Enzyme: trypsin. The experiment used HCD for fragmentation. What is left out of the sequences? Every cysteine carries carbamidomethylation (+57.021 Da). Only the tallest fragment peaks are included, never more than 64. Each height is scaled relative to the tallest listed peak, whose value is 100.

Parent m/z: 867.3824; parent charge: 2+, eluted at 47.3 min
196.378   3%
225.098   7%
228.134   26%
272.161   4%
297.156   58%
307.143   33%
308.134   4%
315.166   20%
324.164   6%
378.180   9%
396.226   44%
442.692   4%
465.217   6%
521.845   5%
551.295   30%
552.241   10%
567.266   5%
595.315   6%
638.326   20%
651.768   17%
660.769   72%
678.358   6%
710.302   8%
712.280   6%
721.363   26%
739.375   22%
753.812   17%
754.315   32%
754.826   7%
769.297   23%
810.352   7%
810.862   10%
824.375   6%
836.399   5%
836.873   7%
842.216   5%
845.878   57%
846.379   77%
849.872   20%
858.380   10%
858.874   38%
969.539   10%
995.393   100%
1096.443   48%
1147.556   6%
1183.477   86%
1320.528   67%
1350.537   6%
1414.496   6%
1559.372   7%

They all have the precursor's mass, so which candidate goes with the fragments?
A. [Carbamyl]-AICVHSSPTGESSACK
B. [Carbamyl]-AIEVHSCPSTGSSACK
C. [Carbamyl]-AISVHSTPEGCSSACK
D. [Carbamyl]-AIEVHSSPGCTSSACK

Selected: C, [Carbamyl]-AISVHSTPEGCSSACK.

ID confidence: 99%
Fragment matches:
m/z 995.393: y9+
m/z 1183.477: y11+
m/z 660.769: y12++
m/z 1320.528: y12+
m/z 297.156: b3-H2O+
m/z 1096.443: y10+
m/z 396.226: b4-H2O+
m/z 858.874: parent-NH3++
m/z 307.143: y2+
m/z 551.295: b5+
m/z 228.134: b2+
m/z 721.363: b7-H2O+
m/z 769.297: y7+
m/z 739.375: b7+
m/z 638.326: b6+
m/z 315.166: b3+
m/z 753.812: y14++
m/z 651.768: y12-H2O++
m/z 552.241: y5+
m/z 858.380: parent-H2O++
m/z 378.180: y3+
m/z 710.302: y13++
m/z 810.352: y15++
m/z 225.098: int. HS
m/z 712.280: y6+
m/z 465.217: y4+
m/z 324.164: int. SVH